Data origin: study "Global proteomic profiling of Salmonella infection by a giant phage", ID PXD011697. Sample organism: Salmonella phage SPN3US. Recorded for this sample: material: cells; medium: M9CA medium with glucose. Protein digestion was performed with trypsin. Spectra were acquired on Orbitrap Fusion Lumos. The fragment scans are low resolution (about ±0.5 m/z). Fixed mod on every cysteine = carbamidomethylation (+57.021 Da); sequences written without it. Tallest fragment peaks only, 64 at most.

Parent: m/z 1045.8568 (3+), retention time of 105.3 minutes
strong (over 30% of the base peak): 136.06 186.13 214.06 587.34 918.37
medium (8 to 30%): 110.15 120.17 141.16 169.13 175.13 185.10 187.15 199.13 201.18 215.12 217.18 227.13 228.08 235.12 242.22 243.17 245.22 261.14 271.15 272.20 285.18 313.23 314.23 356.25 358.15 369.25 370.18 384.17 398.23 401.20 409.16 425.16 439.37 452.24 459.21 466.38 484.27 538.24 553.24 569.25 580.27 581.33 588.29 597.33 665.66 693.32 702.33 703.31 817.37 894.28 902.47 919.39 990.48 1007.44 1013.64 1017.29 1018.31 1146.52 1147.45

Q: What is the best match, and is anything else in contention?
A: NVVGNLILSAEHQGGNICIEVTDDGAGLNR
Reliability: very strong

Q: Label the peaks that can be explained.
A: 175.13: y(1), 459.21: y(4), 587.34: y(6), 702.33: y(7), 817.37: y(8), 409.16: y(8)²⁺, 918.37: y(9), 1146.52: y(11), 1013.64: y(19)²⁺, 214.06: b(2), 313.23: b(3), 484.27: b(5), 597.33: b(6), 271.15: y(2)-H2O, 384.17: y(3)-H2O, 580.27: b(6)-NH3, 186.13: a(2), 285.18: a(3), 110.15: H immonium, 588.29: y(6)+i, 703.31: y(7)+i, 919.39: y(9)+i, 1147.45: y(11)+i

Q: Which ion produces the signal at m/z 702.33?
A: The peak at m/z 702.33 comes from y(7), that is, the last 7 residues (DGAGLNR), charge 1+.

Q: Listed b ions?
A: b2, b3, b5 and b6.